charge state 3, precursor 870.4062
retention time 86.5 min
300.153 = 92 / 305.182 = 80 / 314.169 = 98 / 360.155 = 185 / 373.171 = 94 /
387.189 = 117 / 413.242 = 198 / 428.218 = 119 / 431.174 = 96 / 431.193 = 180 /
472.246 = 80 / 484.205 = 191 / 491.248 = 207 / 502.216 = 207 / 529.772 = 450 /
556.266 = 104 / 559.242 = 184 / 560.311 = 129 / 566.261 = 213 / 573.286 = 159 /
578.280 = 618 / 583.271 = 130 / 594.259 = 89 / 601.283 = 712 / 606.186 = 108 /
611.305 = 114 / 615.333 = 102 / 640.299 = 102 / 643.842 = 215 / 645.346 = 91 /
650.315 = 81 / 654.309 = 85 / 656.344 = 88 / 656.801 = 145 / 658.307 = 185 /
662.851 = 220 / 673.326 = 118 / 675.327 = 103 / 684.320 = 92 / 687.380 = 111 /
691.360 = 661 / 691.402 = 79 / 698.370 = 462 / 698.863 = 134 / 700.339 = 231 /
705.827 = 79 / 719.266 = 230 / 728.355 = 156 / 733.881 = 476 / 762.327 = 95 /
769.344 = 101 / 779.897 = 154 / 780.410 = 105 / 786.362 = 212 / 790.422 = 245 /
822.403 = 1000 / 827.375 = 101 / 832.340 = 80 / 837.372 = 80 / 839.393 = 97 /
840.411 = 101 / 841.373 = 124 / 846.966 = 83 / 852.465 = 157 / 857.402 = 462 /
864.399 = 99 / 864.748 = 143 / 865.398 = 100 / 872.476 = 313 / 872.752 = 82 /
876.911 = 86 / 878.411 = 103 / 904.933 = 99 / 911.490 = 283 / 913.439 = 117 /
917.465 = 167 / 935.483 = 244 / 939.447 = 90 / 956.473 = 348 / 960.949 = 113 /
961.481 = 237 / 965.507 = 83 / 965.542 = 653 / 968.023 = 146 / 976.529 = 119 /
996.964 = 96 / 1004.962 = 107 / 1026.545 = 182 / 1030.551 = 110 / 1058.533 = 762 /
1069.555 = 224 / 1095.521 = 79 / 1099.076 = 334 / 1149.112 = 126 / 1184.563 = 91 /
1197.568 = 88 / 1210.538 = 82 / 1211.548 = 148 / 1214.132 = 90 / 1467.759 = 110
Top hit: AEVSDVANAVLDNADC[Carbamidomethyl]IM[Oxidation]LSGETAK, good, 90%
PTMs: carbamidomethylation on C16 and oxidation on M18
Elemental formula: C106H177N29O43S2
Theoretical neutral mass: 2608.1996 Da
Precursor error: -1.1 ppm
Bond coverage: 10 of 24
Neutral mass: 2608.197 Da
Stretches of unproven order: A1-V3, A7-N8, N13-C16, I17-K25
Fragment matches: y9 (965.51); y15++ (827.38); y16++ (876.91); y19++ (1004.96); b3 (300.15); b4 (387.19); b5 (502.22); b6 (601.28); b8 (786.36); b9 (857.40); b10 (956.47); b11 (1069.56); b12 (1184.56); y14-NH3++ (762.33); y18-NH3++ (960.95); b5-H2O (484.21); b6-H2O (583.27); b7-H2O (654.31); b8-NH3 (769.34); b9-H2O (839.39); b10-NH3 (939.45); a6 (573.29); prec-H2O+++ (864.40); internal-SDVA (373.17); internal-EVSD (431.17)

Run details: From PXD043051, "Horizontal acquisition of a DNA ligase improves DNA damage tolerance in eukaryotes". This sample is of Adineta vaga origin. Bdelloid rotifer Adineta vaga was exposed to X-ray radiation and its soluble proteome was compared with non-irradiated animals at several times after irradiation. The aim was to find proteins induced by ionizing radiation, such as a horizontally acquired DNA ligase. Proteolytic enzyme: trypsin. The spectra were recorded on timsTOF Pro.